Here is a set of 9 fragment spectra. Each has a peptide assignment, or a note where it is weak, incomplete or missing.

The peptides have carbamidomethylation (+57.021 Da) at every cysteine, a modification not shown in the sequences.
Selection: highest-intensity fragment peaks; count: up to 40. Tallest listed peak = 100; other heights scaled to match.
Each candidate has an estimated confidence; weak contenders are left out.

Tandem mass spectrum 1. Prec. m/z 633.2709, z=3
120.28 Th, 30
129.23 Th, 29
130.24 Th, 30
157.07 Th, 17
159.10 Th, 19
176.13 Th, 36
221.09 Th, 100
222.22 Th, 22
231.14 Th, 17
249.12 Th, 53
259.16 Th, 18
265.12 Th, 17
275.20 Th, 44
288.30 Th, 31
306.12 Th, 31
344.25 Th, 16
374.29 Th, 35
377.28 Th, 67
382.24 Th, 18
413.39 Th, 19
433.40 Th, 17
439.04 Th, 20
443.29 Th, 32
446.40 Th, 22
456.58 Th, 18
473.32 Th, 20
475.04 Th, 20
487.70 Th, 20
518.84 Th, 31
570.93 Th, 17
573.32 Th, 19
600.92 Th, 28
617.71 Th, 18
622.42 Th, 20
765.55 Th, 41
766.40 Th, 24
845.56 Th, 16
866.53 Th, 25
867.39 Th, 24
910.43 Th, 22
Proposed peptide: unknown

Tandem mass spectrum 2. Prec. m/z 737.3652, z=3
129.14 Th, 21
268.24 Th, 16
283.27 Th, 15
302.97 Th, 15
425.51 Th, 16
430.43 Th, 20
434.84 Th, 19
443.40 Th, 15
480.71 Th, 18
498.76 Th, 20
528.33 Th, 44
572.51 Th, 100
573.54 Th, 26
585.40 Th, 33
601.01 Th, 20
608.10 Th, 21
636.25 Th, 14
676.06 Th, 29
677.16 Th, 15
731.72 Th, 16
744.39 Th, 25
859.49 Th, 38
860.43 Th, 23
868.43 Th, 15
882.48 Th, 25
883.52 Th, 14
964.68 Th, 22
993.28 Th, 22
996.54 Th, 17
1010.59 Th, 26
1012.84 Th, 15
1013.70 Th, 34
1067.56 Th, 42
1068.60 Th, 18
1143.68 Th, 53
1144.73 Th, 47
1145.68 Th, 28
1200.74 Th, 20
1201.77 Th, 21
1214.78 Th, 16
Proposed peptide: no reliable match

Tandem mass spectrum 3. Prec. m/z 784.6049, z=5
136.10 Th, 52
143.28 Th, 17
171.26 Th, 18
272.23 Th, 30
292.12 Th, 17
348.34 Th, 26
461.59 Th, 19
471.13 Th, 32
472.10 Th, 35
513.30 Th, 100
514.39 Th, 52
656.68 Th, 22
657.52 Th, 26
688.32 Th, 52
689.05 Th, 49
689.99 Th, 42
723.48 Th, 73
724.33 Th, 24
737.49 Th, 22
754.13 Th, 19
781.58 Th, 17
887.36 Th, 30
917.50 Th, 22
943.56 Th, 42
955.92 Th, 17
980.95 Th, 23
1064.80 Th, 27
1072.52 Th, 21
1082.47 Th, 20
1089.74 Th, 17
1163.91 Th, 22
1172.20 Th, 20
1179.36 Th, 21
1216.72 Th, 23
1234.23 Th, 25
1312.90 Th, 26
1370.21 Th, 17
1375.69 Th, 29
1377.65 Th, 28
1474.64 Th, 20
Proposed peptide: unknown

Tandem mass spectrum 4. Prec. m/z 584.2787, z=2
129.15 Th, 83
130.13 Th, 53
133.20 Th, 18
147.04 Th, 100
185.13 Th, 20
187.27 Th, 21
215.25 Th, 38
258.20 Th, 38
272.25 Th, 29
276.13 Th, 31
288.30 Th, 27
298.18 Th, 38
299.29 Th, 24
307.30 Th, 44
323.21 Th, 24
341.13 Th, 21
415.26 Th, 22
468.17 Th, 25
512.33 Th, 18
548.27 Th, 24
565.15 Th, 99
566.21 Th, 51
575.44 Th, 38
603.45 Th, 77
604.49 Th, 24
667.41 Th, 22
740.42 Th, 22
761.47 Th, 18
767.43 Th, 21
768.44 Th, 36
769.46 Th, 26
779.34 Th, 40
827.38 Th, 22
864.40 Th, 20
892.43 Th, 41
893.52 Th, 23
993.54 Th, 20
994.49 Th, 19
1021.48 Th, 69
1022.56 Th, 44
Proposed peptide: not identified

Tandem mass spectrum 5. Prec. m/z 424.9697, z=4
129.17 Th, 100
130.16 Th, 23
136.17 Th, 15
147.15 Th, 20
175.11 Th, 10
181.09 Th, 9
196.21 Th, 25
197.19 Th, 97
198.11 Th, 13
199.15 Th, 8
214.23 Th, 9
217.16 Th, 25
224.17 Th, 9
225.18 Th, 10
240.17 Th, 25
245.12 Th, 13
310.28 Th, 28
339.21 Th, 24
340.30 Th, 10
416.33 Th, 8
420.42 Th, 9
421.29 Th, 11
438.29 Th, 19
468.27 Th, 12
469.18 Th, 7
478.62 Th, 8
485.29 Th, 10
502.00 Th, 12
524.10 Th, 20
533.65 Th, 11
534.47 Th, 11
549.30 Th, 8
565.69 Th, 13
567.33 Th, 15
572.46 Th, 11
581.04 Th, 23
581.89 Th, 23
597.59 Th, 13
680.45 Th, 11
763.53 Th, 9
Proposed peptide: QIDEQQKM(ox)LEKYK (0.99)
Modified residues: oxidation on M8
Labelled peaks:
129.17 Th, 100 y1-H2O
130.16 Th, 23 unknown
136.17 Th, 15 immonium Y
147.15 Th, 20 y1
175.11 Th, 10 unknown
181.09 Th, 9 unknown
196.21 Th, 25 unknown
197.19 Th, 97 unknown
198.11 Th, 13 unknown
199.15 Th, 8 unknown
214.23 Th, 9 a2
217.16 Th, 25 unknown
224.17 Th, 9 b2-H2O
225.18 Th, 10 b2-NH3
240.17 Th, 25 unknown
245.12 Th, 13 unknown
310.28 Th, 28 y2
339.21 Th, 24 b3-H2O
340.30 Th, 10 unknown
416.33 Th, 8 unknown
420.42 Th, 9 unknown
421.29 Th, 11 y3-NH3
438.29 Th, 19 y3
468.27 Th, 12 b4-H2O
469.18 Th, 7 unknown
478.62 Th, 8 y7 2+
485.29 Th, 10 unknown
502.00 Th, 12 unknown
524.10 Th, 20 unknown
533.65 Th, 11 unknown
534.47 Th, 11 unknown
549.30 Th, 8 y4-H2O
565.69 Th, 13 unknown
567.33 Th, 15 y4
572.46 Th, 11 unknown
581.04 Th, 23 unknown
581.89 Th, 23 unknown
597.59 Th, 13 unknown
680.45 Th, 11 y5
763.53 Th, 9 unknown

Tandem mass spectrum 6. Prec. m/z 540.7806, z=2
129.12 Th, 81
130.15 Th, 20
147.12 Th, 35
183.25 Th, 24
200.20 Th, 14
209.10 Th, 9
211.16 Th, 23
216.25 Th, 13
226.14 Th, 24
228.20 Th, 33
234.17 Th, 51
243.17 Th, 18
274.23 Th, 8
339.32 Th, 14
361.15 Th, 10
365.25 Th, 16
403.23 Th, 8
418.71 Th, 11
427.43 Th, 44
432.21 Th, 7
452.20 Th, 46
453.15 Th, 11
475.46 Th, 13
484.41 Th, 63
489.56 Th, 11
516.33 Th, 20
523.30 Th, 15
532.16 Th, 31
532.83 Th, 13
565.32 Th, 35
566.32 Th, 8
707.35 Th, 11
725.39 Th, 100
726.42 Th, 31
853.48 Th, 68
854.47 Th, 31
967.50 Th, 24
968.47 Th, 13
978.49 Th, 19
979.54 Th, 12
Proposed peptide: LNKCISMSK (0.99)
Modified residues: only the fixed ones
Labelled peaks:
129.12 Th, 81 y1-H2O
130.15 Th, 20 unknown
147.12 Th, 35 y1
183.25 Th, 24 unknown
200.20 Th, 14 a2
209.10 Th, 9 unknown
211.16 Th, 23 b2-NH3
216.25 Th, 13 y2-H2O
226.14 Th, 24 unknown
228.20 Th, 33 b2
234.17 Th, 51 y2
243.17 Th, 18 unknown
274.23 Th, 8 y5-H2O 2+
339.32 Th, 14 b3-NH3
361.15 Th, 10 unknown
365.25 Th, 16 y3
403.23 Th, 8 unknown
418.71 Th, 11 unknown
427.43 Th, 44 y7 2+
432.21 Th, 7 unknown
452.20 Th, 46 y4
453.15 Th, 11 y4 13C
475.46 Th, 13 y8-H2O 2+
484.41 Th, 63 y8 2+
489.56 Th, 11 unknown
516.33 Th, 20 b4
523.30 Th, 15 unknown
532.16 Th, 31 prec-H2O 2+
532.83 Th, 13 unknown
565.32 Th, 35 y5
566.32 Th, 8 y5 13C
707.35 Th, 11 y6-H2O
725.39 Th, 100 y6
726.42 Th, 31 y6 13C
853.48 Th, 68 y7
854.47 Th, 31 y7 13C
967.50 Th, 24 y8
968.47 Th, 13 y8 13C
978.49 Th, 19 unknown
979.54 Th, 12 unknown

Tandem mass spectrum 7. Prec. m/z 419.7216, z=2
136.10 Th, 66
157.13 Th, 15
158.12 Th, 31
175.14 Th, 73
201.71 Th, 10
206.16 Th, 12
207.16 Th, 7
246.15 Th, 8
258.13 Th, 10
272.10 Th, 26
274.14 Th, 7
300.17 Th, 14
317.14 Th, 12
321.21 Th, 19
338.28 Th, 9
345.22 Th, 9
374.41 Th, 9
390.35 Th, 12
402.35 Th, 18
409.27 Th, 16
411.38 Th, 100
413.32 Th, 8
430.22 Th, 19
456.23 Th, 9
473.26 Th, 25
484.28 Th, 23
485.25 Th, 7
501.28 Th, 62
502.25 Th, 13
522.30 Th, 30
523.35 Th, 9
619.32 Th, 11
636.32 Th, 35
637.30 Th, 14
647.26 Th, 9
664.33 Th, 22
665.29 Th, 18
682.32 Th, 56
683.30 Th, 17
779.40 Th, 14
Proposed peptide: MSFRAAR (0.80) / VGCHIPR (0.15)
Labelled peaks, assuming the first:
136.10 Th, 66 unknown
157.13 Th, 15 y1-H2O
158.12 Th, 31 y1-NH3
175.14 Th, 73 y1
201.71 Th, 10 unknown
206.16 Th, 12 unknown
207.16 Th, 7 unknown
246.15 Th, 8 y2
258.13 Th, 10 unknown
272.10 Th, 26 unknown
274.14 Th, 7 unknown
300.17 Th, 14 y3-NH3
317.14 Th, 12 y3
321.21 Th, 19 unknown
338.28 Th, 9 a3
345.22 Th, 9 unknown
374.41 Th, 9 unknown
390.35 Th, 12 unknown
402.35 Th, 18 unknown
409.27 Th, 16 unknown
411.38 Th, 100 unknown
413.32 Th, 8 unknown
430.22 Th, 19 unknown
456.23 Th, 9 y4-NH3
473.26 Th, 25 y4
484.28 Th, 23 unknown
485.25 Th, 7 unknown
501.28 Th, 62 unknown
502.25 Th, 13 unknown
522.30 Th, 30 b4
523.35 Th, 9 b4 13C
619.32 Th, 11 unknown
636.32 Th, 35 unknown
637.30 Th, 14 unknown
647.26 Th, 9 b6-NH3
664.33 Th, 22 b6
665.29 Th, 18 unknown
682.32 Th, 56 unknown
683.30 Th, 17 unknown
779.40 Th, 14 unknown

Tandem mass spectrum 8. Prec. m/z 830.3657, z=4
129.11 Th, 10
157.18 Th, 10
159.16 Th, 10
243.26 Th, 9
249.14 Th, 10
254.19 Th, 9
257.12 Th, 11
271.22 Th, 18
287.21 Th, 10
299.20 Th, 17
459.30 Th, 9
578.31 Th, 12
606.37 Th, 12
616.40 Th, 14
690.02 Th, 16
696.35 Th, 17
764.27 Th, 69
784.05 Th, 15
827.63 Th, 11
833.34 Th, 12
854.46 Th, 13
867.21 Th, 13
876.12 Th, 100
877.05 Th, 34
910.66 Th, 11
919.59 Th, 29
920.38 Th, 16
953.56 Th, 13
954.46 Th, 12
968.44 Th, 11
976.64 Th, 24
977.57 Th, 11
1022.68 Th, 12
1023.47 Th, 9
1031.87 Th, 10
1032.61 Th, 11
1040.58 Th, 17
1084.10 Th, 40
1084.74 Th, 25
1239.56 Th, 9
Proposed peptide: GAGLCFTFVSAQQNSPSSTGSGNTEHSCSSQK (0.99)
Modified residues: only the fixed ones
Labelled peaks:
129.11 Th, 10 b2
157.18 Th, 10 unknown
159.16 Th, 10 unknown
243.26 Th, 9 unknown
249.14 Th, 10 unknown
254.19 Th, 9 unknown
257.12 Th, 11 unknown
271.22 Th, 18 a4
287.21 Th, 10 unknown
299.20 Th, 17 b4
459.30 Th, 9 b5
578.31 Th, 12 a6 or y17-H2O 3+
606.37 Th, 12 b6
616.40 Th, 14 unknown
690.02 Th, 16 y13 2+
696.35 Th, 17 y6
764.27 Th, 69 unknown
784.05 Th, 15 unknown
827.63 Th, 11 y16 2+
833.34 Th, 12 y7
854.46 Th, 13 b8
867.21 Th, 13 unknown
876.12 Th, 100 y17 2+
877.05 Th, 34 unknown
910.66 Th, 11 y18-H2O 2+
919.59 Th, 29 y18 2+
920.38 Th, 16 unknown
953.56 Th, 13 b9
954.46 Th, 12 unknown
968.44 Th, 11 unknown
976.64 Th, 24 y19 2+
977.57 Th, 11 unknown
1022.68 Th, 12 unknown
1023.47 Th, 9 unknown
1031.87 Th, 10 unknown
1032.61 Th, 11 unknown
1040.58 Th, 17 b10
1084.10 Th, 40 unknown
1084.74 Th, 25 unknown
1239.56 Th, 9 b12

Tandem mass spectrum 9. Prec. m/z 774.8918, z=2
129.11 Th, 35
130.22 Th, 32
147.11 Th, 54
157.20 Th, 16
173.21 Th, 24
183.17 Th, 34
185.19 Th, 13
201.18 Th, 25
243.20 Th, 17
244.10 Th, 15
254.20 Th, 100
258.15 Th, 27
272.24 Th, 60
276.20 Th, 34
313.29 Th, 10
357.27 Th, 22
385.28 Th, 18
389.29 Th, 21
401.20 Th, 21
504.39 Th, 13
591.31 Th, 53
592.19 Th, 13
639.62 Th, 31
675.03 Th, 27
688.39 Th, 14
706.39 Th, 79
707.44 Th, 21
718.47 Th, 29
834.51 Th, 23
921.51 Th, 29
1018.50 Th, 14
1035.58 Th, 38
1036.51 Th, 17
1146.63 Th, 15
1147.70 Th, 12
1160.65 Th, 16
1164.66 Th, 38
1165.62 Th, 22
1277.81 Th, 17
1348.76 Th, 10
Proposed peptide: no reliable match

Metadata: The biological source of the sample is Homo sapiens. SFB-tagged bait transfected into HEK293T; streptavidin then S-protein tandem affinity purification; short in-gel trypsin digestion; C18 nanoLC (Xselect CSH, 100 min) on Orbitrap Fusion, top-10 DDA with HCD, ion-trap MS2. The instrument in this experiment was Orbitrap Fusion. Fragment tolerance: 0.5 m/z.